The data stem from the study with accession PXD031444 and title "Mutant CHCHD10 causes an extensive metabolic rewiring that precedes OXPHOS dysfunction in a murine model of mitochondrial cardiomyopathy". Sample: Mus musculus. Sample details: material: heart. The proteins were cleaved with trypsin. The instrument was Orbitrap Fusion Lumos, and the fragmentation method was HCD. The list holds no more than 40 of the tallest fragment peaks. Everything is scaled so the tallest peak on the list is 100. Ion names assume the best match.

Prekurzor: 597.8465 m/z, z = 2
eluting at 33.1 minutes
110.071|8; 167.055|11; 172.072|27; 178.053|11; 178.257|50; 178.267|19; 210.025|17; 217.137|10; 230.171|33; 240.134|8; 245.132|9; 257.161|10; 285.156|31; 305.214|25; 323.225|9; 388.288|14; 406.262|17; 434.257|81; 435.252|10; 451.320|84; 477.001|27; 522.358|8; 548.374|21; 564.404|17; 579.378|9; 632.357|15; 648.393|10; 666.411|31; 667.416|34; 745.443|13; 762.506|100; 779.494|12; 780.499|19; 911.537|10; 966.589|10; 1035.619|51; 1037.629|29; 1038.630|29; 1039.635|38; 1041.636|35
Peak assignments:
- b2, 172.072
- a3, 257.161
- b3, 285.156
- intact tag, 305.214
- y1, 451.320
- y2, 579.378
- y3, 666.411
- y4, 779.494
Suggested sequence: GNIMLSQK(+304.21)
Conf.: 99%
Elemental formula: C45[13C]7H92N12[15N]2O15S
Monoisotopic mass: 1193.6763 Da
Precursor mass error: +1.8 ppm
Explained intensity: 23%
Bonds covered: 6 of 7
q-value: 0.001
Protein match: Peroxisomal multifunctional enzyme type 2 (Hsd17b4, P51660)
Organism: Mus musculus
Neutral mass: 1193.678 Da
Order not fixed by the main ion series: G1-N2